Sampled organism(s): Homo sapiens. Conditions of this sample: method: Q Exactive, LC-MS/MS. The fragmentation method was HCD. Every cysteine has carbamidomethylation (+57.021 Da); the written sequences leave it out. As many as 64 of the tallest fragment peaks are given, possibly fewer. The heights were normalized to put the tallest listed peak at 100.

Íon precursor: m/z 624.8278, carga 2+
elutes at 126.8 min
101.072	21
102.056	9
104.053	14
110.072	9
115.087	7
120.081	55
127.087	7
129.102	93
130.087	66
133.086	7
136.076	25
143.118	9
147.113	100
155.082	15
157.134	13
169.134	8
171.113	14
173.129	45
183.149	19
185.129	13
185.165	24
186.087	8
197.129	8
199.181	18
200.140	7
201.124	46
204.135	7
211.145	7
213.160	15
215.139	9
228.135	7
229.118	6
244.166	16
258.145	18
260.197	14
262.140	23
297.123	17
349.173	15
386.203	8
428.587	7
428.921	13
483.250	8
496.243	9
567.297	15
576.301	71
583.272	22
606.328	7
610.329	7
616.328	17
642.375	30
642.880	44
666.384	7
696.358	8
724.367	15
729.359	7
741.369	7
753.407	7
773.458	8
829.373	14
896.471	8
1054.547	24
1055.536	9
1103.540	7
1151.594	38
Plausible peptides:
  PPGTSLISFSDK (prob. 99%)
Chemical formula: C56H89N13O19
Precursor mass error: +1.0 ppm
Bond coverage: 9 of 11
Species: Homo sapiens
Measured neutral mass: 1247.641 Da
Residues the ladder does not order: G3-T4, S5-L6
Interpreted peaks: 147.113 -> y1 | 262.140 -> y2 | 349.173 -> y3 | 496.243 -> y4 | 583.272 -> y5 | 696.358 -> y6 | 896.471 -> y8 | 1054.547 -> y10 | 1151.594 -> y11 | 576.301 -> y11++ | 666.384 -> b7 | 753.407 -> b8 | 129.102 -> y1-H2O | 130.087 -> y1-NH3 | 567.297 -> y11-H2O++ | 120.081 -> imm. F